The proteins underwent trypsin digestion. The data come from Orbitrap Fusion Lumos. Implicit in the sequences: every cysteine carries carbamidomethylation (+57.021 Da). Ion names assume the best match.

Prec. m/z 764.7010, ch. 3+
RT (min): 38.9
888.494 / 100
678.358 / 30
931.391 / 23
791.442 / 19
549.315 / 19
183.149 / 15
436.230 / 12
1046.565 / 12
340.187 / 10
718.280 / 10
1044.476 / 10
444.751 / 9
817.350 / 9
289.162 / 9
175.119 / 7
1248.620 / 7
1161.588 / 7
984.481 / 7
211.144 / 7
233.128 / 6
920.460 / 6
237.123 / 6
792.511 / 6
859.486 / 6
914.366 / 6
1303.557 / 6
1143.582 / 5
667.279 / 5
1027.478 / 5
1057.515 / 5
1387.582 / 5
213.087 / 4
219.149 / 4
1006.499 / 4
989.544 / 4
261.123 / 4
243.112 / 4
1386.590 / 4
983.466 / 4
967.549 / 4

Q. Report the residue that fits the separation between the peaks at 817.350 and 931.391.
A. Gap: 114.041 | Match: asparagine (N) | Residue mass: 114.043

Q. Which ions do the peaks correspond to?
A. 175.119 is y1 +R, 289.162 is y3 +GG, 436.230 is y4 +F, 549.315 is y5 +L, 678.358 is y6 +E, 791.442 is y7 +L, 888.494 is y8 +P, 444.751 is y8++, 989.544 is y9 +T, 1046.565 is y10 +G, 1161.588 is y11 +D, 1248.620 is y12 +S, 718.280 is b6, 817.350 is b7 +V, 931.391 is b8 +N, 1044.476 is b9 +L, 1303.557 is b12 +SDG, 1143.582 is y11-H2O, 914.366 is b8-NH3, 1386.590 is b13-H2O, 1387.582 is b13-NH3, 237.123 is a2, 183.149 is int PL-CO, 211.144 is int PL, 340.187 is int PLE

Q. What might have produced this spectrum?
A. YTSNHDVNLSDGTPLELFGGR
ID confidence: very strong, 99%
Other possibilities: none close

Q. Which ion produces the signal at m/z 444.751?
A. m/z 444.751 corresponds to y8++, i.e. the last 8 residues (PLELFGGR), charge 2+.

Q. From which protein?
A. Candidate alpha glycosidase Glycoside hydrolase family 13 (Fjoh_1210, A5FKM1), residues 300 to 320.

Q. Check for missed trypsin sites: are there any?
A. The peptide contains none.

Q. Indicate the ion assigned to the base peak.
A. m/z 888.494 corresponds to y8, i.e. the last 8 residues (PLELFGGR), charge 1+.